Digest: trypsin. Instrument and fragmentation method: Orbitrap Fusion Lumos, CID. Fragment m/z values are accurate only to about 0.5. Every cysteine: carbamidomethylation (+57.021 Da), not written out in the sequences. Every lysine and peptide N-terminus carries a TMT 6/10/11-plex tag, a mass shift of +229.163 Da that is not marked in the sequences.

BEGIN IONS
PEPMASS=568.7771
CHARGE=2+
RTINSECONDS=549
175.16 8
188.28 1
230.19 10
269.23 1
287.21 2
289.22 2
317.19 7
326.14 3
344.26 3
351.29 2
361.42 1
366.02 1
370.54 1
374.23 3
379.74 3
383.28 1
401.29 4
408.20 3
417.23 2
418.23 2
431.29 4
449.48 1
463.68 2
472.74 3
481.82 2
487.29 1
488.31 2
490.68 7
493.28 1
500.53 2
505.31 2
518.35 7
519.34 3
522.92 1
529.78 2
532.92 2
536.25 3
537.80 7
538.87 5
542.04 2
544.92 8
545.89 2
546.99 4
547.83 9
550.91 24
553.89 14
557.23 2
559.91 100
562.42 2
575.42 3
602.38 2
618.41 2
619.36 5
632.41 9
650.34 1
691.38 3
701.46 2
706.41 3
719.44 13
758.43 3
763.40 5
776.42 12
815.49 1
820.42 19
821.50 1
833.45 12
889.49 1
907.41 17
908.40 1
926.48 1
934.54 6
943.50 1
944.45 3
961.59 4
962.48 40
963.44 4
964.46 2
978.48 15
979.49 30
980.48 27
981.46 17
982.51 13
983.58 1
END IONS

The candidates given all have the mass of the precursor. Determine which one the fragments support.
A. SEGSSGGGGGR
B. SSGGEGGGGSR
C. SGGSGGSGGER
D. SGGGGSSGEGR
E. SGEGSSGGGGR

Pick C, SGGSGGSGGER. How many b and y ions match? 8 for A, 7 for B, 19 for C, 16 for D and 9 for E.

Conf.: 99%
Annotation: 559.91 [precursor-H2O 2+] | 962.48 [b10] | 820.42 [y10] | 719.44 [b7] | 776.42 [b8] | 833.45 [b9] | 632.41 [b6] | 175.16 [y1] | 518.35 [b4] | 317.19 [b1] | 934.54 [a10] | 763.40 [y9] | 619.36 [y7] | 431.29 [b3] | 401.29 [y4-NH3] | 963.44 [b10 M+1] | 344.26 [y3-NH3] | 519.34 [b4 M+1] | 706.41 [y8] | 575.42 [b5] | 944.45 [b10-H2O] | 691.38 [a7] | 374.23 [b2] | 758.43 [b8-H2O] | 289.22 [a1] | 562.42 [y6] | 418.23 [y4] | 505.31 [y5] | 821.50 [y10 M+1]